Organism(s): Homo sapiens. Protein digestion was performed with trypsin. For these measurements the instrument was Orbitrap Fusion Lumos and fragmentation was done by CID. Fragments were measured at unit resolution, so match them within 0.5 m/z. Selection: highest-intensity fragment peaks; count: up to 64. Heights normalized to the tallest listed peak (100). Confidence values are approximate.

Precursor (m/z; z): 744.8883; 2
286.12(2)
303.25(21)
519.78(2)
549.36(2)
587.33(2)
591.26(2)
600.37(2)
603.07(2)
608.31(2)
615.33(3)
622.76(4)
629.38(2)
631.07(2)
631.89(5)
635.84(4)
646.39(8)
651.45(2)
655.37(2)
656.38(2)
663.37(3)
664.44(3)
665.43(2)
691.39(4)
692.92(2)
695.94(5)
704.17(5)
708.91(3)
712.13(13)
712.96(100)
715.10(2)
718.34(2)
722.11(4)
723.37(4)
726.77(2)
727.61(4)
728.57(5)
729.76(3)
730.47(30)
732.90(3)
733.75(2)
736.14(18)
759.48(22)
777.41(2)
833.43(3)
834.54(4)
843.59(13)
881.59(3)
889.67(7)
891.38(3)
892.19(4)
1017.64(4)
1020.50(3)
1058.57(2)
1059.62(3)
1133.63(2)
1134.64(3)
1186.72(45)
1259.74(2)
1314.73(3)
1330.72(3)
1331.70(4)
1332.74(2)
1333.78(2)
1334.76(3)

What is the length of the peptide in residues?
Length: 11 residues.

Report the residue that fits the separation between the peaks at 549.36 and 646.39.
The residue matching the gap of 97.03 is proline (P), residue mass 97.05.

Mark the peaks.
303.25	y2
549.36	y4
615.33	b4
629.38	y5-NH3
646.39	y5
730.47	b5
736.14	precursor-H2O²⁺
759.48	y6
843.59	b6
1059.62	y9
1186.72	b9
1314.73	b10

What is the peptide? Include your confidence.
[TMT6plex]-SLGQDIPMDQR
Match confidence: 99%

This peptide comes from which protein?
E3 ubiquitin-protein ligase HUWE1 (HUWE1, Q7Z6Z7), residues 1382 to 1392.

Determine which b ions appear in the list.
b4, b5, b6, b9 and b10.